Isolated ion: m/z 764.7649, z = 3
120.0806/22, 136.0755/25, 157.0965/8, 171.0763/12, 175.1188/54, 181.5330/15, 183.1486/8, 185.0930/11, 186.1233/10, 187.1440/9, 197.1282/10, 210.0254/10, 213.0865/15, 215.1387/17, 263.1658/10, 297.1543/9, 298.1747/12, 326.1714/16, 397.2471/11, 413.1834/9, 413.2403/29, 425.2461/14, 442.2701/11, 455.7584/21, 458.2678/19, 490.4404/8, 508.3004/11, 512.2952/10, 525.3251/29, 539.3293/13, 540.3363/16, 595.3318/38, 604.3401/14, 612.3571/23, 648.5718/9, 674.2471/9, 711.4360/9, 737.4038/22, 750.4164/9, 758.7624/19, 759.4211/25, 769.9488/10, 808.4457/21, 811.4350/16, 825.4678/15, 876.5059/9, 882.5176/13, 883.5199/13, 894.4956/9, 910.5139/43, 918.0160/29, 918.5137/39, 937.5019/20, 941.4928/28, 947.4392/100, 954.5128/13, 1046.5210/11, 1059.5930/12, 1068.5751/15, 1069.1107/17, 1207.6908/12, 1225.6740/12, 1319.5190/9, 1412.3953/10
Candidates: {"LTSRPAQGVITTLENVSPPRR": "99%"}
Modified residues: none; Molecular formula: C98H170N32O31; Error: +0.8 ppm; Intensity explained: 58%; Cleavages seen: 13 of 20; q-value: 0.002; Source protein: Fibronectin (Fn1, P11276); Protein positions: 1889-1909; Organism: Mus musculus; Precursor neutral mass: 2291.273 Da; Cleavage: one end was not made by the enzyme; Order not shown by the fragments: L1-T2, S3-R4, P5-Q7, P18-R20
Fragment matches: internal GV (157.0965), y1 (175.1188), internal SP (185.0930), a2 (187.1440), b2-H2O (197.1282), b2 (215.1387), y4 2+ (263.1658), internal PAQ (297.1543), y5-NH3 2+ (298.1747), y7 2+ (413.2403), b9 2+ (455.7584), b4 (458.2678), y4-NH3 (508.3004), b10 2+ (512.2952), y4 (525.3251), y5-NH3 (595.3318), b12-H2O 2+ (604.3401), y5 (612.3571), y6 (711.4360), b7-NH3 (737.4038), prec-H2O 3+ (758.7624), y14 2+ (769.9488), y7-NH3 (808.4457), b8 (811.4350), y7 (825.4678), a9 (882.5176), a9 13C (883.5199), b9 (910.5139), y17 2+ (918.0160), y17 2+ 13C (918.5137), y8-NH3 (937.5019), y8 (954.5128), b20 2+ (1059.5930), b12-H2O (1207.6908), b12 (1225.6740)

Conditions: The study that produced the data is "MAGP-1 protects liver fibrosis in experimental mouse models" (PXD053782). Species sampled: Mus musculus. The study asks how loss of the microfibril protein MFAP-2 affects the extracellular matrix in fibrotic mouse liver. Livers from Mfap2 knockout mice and wild-type littermates, both given carbon tetrachloride (CCl4) for 8 weeks, were decellularized, and the insoluble matrisome of the scaffolds was compared by label-free proteomics. The sample: material: liver extracellular matrix scaffold; genotype: wild type (Mfap2+/+ littermate); treatment: carbon tetrachloride (CCl4) injection; time: 8 weeks of CCl4; extract: decellularized insoluble matrix, in-solution digest. Cleavage enzyme: trypsin. The measurements used LTQ Orbitrap Elite as the mass spectrometer and HCD for fragmentation.